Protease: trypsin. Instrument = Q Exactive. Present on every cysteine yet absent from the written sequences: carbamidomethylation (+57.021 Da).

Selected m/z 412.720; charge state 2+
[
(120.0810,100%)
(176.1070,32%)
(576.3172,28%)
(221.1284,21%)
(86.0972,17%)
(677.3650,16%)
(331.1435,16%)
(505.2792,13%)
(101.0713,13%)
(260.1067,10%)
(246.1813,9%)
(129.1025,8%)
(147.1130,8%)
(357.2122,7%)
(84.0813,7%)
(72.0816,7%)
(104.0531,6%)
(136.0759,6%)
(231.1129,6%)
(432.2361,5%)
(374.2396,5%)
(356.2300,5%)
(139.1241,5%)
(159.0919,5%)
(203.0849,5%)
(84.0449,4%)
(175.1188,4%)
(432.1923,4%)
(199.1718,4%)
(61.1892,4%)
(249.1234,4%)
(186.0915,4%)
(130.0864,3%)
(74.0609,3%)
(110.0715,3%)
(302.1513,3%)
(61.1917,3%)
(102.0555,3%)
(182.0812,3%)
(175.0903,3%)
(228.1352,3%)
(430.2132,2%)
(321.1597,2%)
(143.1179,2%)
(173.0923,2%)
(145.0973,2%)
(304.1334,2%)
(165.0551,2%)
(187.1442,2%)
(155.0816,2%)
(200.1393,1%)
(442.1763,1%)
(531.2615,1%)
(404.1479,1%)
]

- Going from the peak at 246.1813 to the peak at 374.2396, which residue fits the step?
  A gap of 128.0583 fits glutamine (Q), residue mass 128.0586.

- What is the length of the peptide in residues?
  Length: 7 residues.

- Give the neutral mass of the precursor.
  823.425 Da, i.e. (m/z − 1.00728) × 2.

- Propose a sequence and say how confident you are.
  FTAMQVK - 99%

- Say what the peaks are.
  immonium V	72.0816
immonium T	74.0609
immonium Q-17	84.0449
immonium K-17	84.0813
immonium Q	101.0713
immonium M	104.0531
immonium F	120.0810
y1-18	129.1025
y1-17	130.0864
TA-28 internal	145.0973
y1	147.1130
TA-18 internal	155.0816
TA internal	173.0923
AM-28 internal	175.0903
QV-28 internal	200.1393
AM internal	203.0849
a2	221.1284
QV internal	228.1352
b2-18	231.1129
y2	246.1813
b2	249.1234
MQ internal	260.1067
b3-18	302.1513
TAM internal	304.1334
AMQ internal	331.1435
y3-18	356.2300
y3-17	357.2122
y3	374.2396
AMQV internal	430.2132
TAMQ internal	432.1923
y4	505.2792
y5	576.3172
y6	677.3650

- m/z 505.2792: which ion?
  m/z 505.2792 is labelled y4, which refers to the last 4 residues (MQVK), charge 1+.

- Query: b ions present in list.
  b2.

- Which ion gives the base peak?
  It is immonium F at m/z 120.0810: the immonium ion of phenylalanine.